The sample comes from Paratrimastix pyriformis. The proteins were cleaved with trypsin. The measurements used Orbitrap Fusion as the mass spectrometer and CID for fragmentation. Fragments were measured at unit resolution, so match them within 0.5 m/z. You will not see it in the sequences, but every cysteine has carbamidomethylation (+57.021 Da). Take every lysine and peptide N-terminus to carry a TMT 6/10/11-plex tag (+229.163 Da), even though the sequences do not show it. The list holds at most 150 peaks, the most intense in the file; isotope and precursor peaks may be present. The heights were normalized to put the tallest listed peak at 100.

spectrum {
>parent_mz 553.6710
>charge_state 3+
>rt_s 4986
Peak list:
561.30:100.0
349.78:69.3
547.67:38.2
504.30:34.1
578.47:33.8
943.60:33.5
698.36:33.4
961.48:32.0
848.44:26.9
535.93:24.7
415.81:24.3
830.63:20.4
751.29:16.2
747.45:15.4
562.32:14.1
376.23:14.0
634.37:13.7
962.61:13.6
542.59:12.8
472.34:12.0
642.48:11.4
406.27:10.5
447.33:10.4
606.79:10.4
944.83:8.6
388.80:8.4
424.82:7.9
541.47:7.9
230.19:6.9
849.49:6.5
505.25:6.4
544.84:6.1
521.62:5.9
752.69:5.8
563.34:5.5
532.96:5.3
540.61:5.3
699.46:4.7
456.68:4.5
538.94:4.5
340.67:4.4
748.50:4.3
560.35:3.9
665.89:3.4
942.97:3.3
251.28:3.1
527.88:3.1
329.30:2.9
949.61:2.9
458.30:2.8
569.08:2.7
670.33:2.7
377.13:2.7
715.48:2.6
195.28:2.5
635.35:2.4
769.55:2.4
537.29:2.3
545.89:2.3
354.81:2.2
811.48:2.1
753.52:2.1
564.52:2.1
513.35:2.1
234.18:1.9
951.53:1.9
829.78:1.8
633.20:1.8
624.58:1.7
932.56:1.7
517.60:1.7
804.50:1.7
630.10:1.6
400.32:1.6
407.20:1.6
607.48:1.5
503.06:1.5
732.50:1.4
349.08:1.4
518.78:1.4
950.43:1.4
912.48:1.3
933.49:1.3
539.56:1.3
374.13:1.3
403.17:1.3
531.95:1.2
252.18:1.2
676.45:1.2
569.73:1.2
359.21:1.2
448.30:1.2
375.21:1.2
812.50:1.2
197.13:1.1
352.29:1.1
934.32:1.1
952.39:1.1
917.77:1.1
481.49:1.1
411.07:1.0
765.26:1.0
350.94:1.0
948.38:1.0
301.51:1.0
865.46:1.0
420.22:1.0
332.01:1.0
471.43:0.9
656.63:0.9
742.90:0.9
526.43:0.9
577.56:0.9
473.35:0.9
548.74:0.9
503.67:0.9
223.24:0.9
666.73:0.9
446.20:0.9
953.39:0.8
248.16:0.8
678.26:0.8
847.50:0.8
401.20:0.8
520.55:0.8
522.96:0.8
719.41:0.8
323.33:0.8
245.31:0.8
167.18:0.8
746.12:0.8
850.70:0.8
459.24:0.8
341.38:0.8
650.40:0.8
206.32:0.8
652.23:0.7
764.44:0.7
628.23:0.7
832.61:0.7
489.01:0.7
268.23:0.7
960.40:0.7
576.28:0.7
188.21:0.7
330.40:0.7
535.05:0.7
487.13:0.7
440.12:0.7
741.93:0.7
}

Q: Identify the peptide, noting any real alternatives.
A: VAYALTLHGGAK
Estimated probability: 99%
Also possible: nothing close

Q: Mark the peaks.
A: y(4) (561.30) | y(5)++ (349.78) | precursor-H2O+++ (547.67) | y(3) (504.30) | b(9)++ (578.47) | y(5) (698.36) | b(7) (961.48) | b(6) (848.44) | b(6)-H2O++ (415.81) | b(5) (747.45) | y(4) isotope (562.32) | y(1) (376.23) | b(4) (634.37) | b(7) isotope (962.61) | b(7)-H2O++ (472.34) | b(11)++ (642.48) | y(6)++ (406.27) | y(2) (447.33) | b(10)++ (606.79) | b(6)++ (424.82) | b(6) isotope (849.49) | y(3) isotope (505.25) | y(5) isotope (699.46) | y(7)++ (456.68) | b(5) isotope (748.50) | y(11)++ (665.89) | b(1) (329.30) | y(1) isotope (377.13) | b(4) isotope (635.35) | y(6) (811.48) | y(8)++ (513.35) | y(2) isotope (448.30) | y(6) isotope (812.50)